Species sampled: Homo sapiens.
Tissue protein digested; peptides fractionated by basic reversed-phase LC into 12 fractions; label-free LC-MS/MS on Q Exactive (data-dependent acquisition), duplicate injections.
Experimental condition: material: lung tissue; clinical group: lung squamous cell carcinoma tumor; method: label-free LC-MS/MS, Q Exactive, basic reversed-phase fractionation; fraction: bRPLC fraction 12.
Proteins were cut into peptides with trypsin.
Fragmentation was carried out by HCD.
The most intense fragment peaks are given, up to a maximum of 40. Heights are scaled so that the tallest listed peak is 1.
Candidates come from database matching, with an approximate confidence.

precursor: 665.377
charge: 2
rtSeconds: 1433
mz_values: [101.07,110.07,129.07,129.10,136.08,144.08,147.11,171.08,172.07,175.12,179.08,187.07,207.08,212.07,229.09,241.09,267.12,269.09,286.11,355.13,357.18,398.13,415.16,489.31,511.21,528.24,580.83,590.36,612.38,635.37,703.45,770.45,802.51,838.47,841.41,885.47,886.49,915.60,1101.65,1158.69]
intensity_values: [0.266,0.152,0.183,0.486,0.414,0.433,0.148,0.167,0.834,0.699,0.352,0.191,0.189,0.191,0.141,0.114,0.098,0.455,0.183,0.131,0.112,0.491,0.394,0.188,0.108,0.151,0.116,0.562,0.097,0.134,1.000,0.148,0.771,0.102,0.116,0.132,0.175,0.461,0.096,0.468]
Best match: [Carbamyl]-QGGELVITSVKR
Posterior probability: 0.99
Modified residues: carbamylation on the N-terminus; Formula: C56H100N18O19; Intensity explained: 70%; Protein: Secreted frizzled-related protein 2 (SFRP2, Q96HF1); Protein positions: 264-275; Species: Homo sapiens
Peaks accounted for: y6 703.45, b1 172.07, y7 802.51, y1 175.12, y5 590.36, b4-NH3 398.13, y11 1158.69, y8 915.60, b3-NH3 269.09, a1 144.08, b4 415.16, imm(Q) 101.07, b2-NH3 212.07, int(GE) 187.07, y4 489.31, b3 286.11, b5 528.24, b2 229.09, int(GGEL) 357.18, b5-NH3 511.21